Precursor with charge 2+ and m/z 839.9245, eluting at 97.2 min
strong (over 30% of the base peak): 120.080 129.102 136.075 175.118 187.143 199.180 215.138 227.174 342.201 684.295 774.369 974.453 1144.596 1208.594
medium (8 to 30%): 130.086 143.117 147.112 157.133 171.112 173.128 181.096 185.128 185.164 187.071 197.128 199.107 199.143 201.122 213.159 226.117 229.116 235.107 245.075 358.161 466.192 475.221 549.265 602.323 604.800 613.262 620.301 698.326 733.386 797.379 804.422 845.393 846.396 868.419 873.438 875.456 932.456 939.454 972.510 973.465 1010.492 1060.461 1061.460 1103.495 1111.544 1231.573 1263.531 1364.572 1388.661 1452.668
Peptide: IIN(+0.98)EPTAAALAFGM(+15.99)DK, 99%
Calculated monoisotopic mass: 1677.8284 Da
Mass error: +3.6 ppm
Intensity explained: 52%
Bond coverage: 12 of 15
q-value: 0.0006
Peak labels:
  147.112 y(1)
  466.192 y(4)
  613.262 y(5)
  684.295 y(6)
  797.379 y(7)
  868.419 y(8)
  939.454 y(9)
  1010.492 y(10)
  1111.544 y(11)
  1208.594 y(12)
  604.800 y(12)^2+
  1452.668 y(14)
  227.174 b(2)
  342.201 b(3)
  129.102 y(1)-18
  130.086 y(1)-17
  549.265 y(5)-64
  620.301 y(6)-64
  733.386 y(7)-64
  804.422 y(8)-64
  875.456 y(9)-64
  1144.596 y(12)-64
  1388.661 y(14)-64
  774.369 y(15)-18^2+
  199.180 a(2)
  358.161 internal IN(+0.98)E
  120.080 imm(F)

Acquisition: Digestion protease: trypsin. Spectra from Q Exactive Plus, fragmentation method HCD.